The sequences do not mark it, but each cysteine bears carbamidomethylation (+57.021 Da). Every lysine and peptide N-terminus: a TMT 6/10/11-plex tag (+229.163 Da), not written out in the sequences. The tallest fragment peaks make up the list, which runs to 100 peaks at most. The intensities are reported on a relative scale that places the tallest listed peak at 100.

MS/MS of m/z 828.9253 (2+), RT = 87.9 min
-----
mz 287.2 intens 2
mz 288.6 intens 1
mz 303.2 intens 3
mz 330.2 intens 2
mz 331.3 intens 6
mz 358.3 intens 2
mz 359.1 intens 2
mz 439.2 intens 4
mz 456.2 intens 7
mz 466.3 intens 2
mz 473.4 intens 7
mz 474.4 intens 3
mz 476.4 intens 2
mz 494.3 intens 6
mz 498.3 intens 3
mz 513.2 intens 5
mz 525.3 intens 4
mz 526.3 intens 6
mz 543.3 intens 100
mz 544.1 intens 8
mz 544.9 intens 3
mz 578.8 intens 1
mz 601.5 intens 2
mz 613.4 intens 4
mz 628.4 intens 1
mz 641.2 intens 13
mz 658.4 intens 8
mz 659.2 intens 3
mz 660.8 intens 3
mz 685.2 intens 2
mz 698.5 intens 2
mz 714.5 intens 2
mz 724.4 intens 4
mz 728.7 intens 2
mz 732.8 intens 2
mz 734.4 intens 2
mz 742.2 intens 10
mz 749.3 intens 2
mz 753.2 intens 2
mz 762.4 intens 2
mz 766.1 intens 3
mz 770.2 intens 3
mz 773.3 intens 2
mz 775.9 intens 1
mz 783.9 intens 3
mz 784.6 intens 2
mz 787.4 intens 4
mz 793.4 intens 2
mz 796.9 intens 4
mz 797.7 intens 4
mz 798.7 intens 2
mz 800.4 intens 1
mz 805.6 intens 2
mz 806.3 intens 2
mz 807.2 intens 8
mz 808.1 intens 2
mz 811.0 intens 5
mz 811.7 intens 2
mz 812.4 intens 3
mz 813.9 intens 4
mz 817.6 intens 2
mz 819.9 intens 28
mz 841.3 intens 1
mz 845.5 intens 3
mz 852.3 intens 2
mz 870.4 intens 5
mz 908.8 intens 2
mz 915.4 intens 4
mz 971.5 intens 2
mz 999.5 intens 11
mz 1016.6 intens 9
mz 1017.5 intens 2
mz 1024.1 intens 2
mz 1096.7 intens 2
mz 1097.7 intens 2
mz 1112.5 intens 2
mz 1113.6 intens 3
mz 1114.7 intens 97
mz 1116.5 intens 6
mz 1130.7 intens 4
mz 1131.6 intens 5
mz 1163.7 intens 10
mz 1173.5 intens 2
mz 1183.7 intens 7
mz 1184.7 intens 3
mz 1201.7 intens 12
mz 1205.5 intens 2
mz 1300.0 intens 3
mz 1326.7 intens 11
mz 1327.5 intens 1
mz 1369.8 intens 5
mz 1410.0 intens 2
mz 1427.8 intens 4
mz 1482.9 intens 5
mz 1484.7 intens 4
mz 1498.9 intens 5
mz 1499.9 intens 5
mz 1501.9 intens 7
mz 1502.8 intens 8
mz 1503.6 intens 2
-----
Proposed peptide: TYFTQEDSPALR
Estimated confidence: 99%
Elemental formula: C71[13C]4H114N17[15N]O24
Precursor mass error: +0.2 ppm
Share of listed intensity explained: 68%
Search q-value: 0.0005
Peptide ends: one end was not made by the enzyme
Order not shown by the fragments: P9-A10
Annotation: 543.3 = y5, 1114.7 = b7, 819.9 = parent-H2O^2, 641.2 = b3, 1201.7 = b8, 999.5 = b6, 1326.7 = y11, 1163.7 = y10, 742.2 = b4, 1016.6 = y9, 658.4 = y6, 544.1 = y5 isotope, 456.2 = y4, 1183.7 = b8-H2O, 494.3 = b2, 331.3 = b1, 526.3 = y5-NH3, 870.4 = b5, 1482.9 = b11, 1369.8 = b10, 787.4 = y7, 915.4 = y8, 525.3 = y5-H2O, 613.4 = a3, 724.4 = b4-H2O, 439.2 = y4-NH3, 659.2 = y6 isotope, 303.2 = a1, 1096.7 = b7-H2O, 466.3 = a2, 476.4 = b2-H2O, 1017.5 = y9 isotope, 1097.7 = b7-H2O isotope

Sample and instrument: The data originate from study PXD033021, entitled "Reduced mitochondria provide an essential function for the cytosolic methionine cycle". The sample comes from Paratrimastix pyriformis. Protease for the digest: trypsin. Data were collected with CID fragmentation on Orbitrap Fusion. Fragment tolerance: 0.5 m/z.